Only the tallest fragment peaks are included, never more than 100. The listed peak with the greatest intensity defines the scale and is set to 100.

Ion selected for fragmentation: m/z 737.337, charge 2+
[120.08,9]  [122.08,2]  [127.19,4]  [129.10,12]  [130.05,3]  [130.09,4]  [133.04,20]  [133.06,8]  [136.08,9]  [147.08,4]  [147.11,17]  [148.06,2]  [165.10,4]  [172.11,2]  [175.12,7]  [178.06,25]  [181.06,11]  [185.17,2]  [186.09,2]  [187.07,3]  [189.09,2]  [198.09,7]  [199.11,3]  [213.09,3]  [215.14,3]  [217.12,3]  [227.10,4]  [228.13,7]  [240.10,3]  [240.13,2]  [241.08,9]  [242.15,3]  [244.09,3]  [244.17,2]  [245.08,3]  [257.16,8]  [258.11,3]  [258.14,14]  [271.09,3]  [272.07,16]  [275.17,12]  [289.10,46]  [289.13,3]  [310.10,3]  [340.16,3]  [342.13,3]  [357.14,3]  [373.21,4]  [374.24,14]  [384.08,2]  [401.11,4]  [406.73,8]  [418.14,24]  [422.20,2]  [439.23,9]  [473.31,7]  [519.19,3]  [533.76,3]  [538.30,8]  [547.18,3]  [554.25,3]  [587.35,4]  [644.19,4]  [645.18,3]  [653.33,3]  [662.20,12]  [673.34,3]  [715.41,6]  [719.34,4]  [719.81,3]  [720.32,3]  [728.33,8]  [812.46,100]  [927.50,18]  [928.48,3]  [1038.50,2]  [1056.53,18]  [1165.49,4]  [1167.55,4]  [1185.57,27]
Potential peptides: {"C[Carbamidomethyl]QEEDPGANVVQK": "99%"}
Mods: carbamidomethylation on C1
Elemental formula: C59H96N18O24S
Calculated monoisotopic mass: 1472.6566 Da
Matched intensity: 70%
Backbone bonds with an ion: 10 of 12
Measured neutral mass: 1472.659 Da
Order taken from the database: C1-Q2, G7-A8
Labelled peaks: 129.10 -> y1-H2O, 130.09 -> y1-NH3, 133.04 -> a1, 147.11 -> y1, 186.09 -> internal-AN, 213.09 -> internal-DP, 228.13 -> internal-VQ, 245.08 -> internal-ED, 257.16 -> y2-H2O, 258.14 -> y2-NH3, 271.09 -> b2-H2O, 272.07 -> b2-NH3, 275.17 -> y2, 289.10 -> b2, 340.16 -> internal-PGAN, 342.13 -> internal-EDP, 374.24 -> y3, 401.11 -> b3-NH3, 406.73 -> y8++, 418.14 -> b3, 439.23 -> internal-PGANV, 473.31 -> y4, 538.30 -> internal-PGANVV, 547.18 -> b4, 587.35 -> y5, 644.19 -> b5-H2O, 645.18 -> b5-NH3, 662.20 -> b5, 715.41 -> y7, 728.33 -> precursor-H2O++, 812.46 -> y8, 927.50 -> y9, 1038.50 -> y10-H2O, 1056.53 -> y10, 1167.55 -> y11-H2O, 1185.57 -> y11

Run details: enzyme=trypsin. Fragmentation method: HCD.